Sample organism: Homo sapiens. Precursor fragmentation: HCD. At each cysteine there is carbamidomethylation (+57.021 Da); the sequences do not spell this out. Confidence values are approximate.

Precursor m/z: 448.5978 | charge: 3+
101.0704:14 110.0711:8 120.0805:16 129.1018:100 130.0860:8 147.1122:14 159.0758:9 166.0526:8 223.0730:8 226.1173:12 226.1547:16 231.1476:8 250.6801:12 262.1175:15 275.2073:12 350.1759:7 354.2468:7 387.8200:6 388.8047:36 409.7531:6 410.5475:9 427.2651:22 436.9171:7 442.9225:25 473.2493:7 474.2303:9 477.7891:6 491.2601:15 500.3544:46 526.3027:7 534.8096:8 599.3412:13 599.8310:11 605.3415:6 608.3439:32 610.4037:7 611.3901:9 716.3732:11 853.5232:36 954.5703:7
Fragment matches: 147.1122 is y1 +K, 275.2073 is y2 +K, 500.3544 is y4 +PK, 250.6801 is y4^2, 853.5232 is y7 +PQQ, 427.2651 is y7^2, 954.5703 is y8 +T, 477.7891 is y8^2, 534.8096 is y9^2 +N, 608.3439 is y10^2 +F, 491.2601 is b4, 716.3732 is b6 +PQ, 599.3412 is b10^2, 129.1018 is y1-H2O, 130.0860 is y1-NH3, 611.3901 is y5-NH3, 526.3027 is y9-NH3^2, 599.8310 is y10-NH3^2, 473.2493 is b4-H2O, 474.2303 is b4-NH3, 350.1759 is b6-NH3^2, 442.9225 is precursor-NH3^3, 226.1173 is PQ internal, 226.1547 is PK internal, 262.1175 is FN internal, 354.2468 is PKK internal, 101.0704 is Q immonium, 120.0805 is F immonium
Potential peptides:
- KFNTPQQPKKK, probability 99%
Monoisotopic mass: 1342.7721 Da
Precursor error: -0.4 ppm
Explained intensity: 81%
Protein: Obg-like ATPase 1 (OLA1, Q9NTK5)
Organism: Homo sapiens
Precursor neutral mass: 1342.772 Da